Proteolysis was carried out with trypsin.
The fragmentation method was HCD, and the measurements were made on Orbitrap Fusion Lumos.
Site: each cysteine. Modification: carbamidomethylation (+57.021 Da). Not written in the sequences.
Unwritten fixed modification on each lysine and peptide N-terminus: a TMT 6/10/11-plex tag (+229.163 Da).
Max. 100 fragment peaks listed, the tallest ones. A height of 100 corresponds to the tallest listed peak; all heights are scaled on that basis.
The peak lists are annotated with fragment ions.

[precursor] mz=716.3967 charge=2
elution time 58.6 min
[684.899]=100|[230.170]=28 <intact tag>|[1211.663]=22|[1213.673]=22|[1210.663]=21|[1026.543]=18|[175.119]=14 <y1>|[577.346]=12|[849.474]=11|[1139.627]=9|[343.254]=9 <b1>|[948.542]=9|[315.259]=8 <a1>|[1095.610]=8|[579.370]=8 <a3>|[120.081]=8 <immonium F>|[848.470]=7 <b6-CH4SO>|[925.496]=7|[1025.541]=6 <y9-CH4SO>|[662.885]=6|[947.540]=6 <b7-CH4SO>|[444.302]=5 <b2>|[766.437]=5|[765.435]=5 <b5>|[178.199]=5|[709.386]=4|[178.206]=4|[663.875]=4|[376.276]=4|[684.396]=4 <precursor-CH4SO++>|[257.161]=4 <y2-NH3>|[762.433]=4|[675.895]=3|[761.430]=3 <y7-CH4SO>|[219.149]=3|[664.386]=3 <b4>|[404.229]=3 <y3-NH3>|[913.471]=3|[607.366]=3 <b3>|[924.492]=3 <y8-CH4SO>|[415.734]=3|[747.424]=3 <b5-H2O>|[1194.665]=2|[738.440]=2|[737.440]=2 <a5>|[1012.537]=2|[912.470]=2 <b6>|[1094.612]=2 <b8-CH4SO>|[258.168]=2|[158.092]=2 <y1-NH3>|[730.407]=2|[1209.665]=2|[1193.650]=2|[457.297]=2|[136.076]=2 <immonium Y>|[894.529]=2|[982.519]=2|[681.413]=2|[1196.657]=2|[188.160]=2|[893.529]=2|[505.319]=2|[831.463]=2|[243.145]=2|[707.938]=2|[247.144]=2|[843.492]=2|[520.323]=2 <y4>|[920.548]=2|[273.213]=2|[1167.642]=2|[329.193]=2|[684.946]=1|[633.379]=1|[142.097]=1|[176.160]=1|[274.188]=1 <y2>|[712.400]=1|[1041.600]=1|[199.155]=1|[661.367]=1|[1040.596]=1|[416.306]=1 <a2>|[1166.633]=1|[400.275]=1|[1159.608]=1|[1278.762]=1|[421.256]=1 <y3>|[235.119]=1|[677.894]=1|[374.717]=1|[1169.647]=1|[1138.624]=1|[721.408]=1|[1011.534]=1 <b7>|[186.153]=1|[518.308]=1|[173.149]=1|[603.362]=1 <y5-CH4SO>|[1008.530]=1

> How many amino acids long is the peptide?
A total of 10 residues.

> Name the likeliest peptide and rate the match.
LTYGTM(+15.99)VFVR
Probability: 0.99
Other candidates: none

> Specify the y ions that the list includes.
y1, y2, y3 and y4.

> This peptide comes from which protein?
Peroxisomal acyl-coenzyme A oxidase 1 (Acox1, Q9R0H0), residues 273 to 282 (other genes whose proteins hold it: 2).

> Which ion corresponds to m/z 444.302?
At m/z 444.302: b2, corresponding to the first 2 residues (LT), charge 1+.